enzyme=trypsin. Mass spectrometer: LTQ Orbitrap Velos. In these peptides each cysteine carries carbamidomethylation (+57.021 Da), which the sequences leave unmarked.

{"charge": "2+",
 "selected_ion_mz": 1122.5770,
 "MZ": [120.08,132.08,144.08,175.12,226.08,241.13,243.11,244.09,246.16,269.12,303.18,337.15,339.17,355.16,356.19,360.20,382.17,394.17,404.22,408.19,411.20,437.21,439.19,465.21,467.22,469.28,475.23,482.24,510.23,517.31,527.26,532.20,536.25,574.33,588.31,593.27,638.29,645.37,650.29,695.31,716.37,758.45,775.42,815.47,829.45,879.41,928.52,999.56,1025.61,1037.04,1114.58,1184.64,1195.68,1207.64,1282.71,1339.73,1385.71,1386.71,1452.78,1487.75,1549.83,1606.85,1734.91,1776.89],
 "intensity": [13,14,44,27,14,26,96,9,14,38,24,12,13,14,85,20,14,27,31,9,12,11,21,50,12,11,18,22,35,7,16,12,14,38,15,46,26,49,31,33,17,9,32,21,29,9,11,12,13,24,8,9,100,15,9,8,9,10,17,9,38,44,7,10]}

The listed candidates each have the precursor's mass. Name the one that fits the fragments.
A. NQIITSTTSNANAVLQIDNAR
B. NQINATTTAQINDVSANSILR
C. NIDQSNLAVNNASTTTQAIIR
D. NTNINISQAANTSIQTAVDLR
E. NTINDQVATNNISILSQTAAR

A: NQIITSTTSNANAVLQIDNAR. A count of matched b and y ions gives 14 for A, 3 for B, 1 for C, 1 for D and 2 for E.

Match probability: 0.99
Ion assignments:
175.12  y1
246.16  y2
360.20  y3
475.23  y4
588.31  y5
716.37  y6
829.45  y7
928.52  y8
999.56  y9
1184.64  y11
1385.71  y13
243.11  b2
356.19  b3
469.28  b4
226.08  b2-NH3
339.17  b3-NH3
1386.71  y13 13C